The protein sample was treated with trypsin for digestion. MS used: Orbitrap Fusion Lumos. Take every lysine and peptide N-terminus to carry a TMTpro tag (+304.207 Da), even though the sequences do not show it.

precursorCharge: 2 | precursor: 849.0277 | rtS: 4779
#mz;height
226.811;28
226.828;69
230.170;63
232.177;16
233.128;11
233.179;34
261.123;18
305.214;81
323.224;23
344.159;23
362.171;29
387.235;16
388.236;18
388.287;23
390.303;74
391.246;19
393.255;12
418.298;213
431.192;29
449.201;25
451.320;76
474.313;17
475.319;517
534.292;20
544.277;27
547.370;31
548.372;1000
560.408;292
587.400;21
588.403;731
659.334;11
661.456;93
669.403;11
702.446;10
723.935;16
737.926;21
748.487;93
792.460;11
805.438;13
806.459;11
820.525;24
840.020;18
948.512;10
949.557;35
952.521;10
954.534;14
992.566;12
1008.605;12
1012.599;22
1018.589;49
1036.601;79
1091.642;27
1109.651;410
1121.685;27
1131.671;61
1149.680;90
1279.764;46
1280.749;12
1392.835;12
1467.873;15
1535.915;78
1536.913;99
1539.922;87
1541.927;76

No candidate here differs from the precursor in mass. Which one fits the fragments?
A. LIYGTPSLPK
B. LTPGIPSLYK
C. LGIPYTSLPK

Answer: C
Matching b and y ions: 9 for A, 3 for B and 13 for C.

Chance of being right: 0.99
Fragment annotation:
m/z 233.128: PY-CO internal
m/z 261.123: PY internal
m/z 305.214: tag ion
m/z 344.159: PYT-H2O internal
m/z 362.171: PYT internal
m/z 390.303: a1
m/z 418.298: b1
m/z 449.201: PYTS internal
m/z 451.320: y1
m/z 475.319: b2
m/z 548.372: y2
m/z 560.408: a3
m/z 588.403: b3
m/z 661.456: y3
m/z 748.487: y4
m/z 840.020: p-H2O²⁺
m/z 949.557: b6
m/z 1008.605: a7
m/z 1012.599: y6
m/z 1018.589: b7-H2O
m/z 1036.601: b7
m/z 1091.642: y7-H2O
m/z 1109.651: y7
m/z 1121.685: a8
m/z 1131.671: b8-H2O
m/z 1149.680: b8
m/z 1279.764: y9